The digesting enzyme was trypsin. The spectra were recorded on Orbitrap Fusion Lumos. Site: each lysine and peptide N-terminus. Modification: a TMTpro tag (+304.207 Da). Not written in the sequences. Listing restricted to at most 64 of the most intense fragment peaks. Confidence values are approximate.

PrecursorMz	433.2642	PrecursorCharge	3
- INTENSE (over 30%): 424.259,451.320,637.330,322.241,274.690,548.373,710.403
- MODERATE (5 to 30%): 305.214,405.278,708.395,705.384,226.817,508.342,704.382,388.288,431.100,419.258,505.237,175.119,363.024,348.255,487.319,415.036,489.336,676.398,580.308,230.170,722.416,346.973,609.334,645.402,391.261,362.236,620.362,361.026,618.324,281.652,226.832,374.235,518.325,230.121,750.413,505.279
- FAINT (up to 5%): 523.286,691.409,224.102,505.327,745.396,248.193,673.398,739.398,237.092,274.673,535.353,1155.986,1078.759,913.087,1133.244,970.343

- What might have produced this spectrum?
  1) MSGGLPK 0.95

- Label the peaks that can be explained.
  274.690 y2^2 | 305.214 tag ion | 451.320 y1 | 505.279 b2-H2O | 523.286 b2 | 548.373 y2 | 580.308 b3 | 609.334 a4 | 637.330 b4 | 722.416 a5 | 750.413 b5

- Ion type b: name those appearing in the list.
  b2, b3, b4 and b5.

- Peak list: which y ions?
  y1 and y2.

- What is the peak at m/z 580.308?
  Peak at m/z 580.308, assigned b3: the first 3 residues (MSG), charge 1+.

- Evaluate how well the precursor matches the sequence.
  The calculated m/z equals 433.2646; accordingly, the error equals -1.0 ppm.